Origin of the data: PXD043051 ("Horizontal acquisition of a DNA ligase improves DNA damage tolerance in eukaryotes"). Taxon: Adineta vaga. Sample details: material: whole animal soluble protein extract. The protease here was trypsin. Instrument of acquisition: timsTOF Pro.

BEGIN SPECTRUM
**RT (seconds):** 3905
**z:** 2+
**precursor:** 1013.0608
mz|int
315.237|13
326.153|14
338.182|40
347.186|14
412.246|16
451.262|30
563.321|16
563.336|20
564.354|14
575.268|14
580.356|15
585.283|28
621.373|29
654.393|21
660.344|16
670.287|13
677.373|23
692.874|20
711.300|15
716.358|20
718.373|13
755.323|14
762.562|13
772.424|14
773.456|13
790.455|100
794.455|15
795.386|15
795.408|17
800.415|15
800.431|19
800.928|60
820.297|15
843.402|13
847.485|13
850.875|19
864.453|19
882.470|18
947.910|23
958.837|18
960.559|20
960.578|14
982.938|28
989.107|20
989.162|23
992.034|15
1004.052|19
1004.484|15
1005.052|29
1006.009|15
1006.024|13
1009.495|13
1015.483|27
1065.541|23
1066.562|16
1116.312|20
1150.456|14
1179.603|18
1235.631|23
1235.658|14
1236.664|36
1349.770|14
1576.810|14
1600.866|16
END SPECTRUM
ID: IALQHNLGLGGAC(cam)VVAIYR
Chance of being right: 0.99
PTMs: carbamidomethylation on C13
Chemical formula: C90H149N27O24S
Order not fixed by the main ion series: I1-L3, G10-V14, V15-A16, Y18-R19
Peak labels: 338.182 -> y2, 451.262 -> y3, 563.336 -> b5, 621.373 -> y5, 660.344 -> b6-17, 677.373 -> b6, 790.455 -> b7, 800.431 -> y15^2+, 847.485 -> b8, 864.453 -> y16^2+, 960.559 -> b9, 1004.052 -> precursor-18^2+, 1065.541 -> y10, 1235.658 -> y12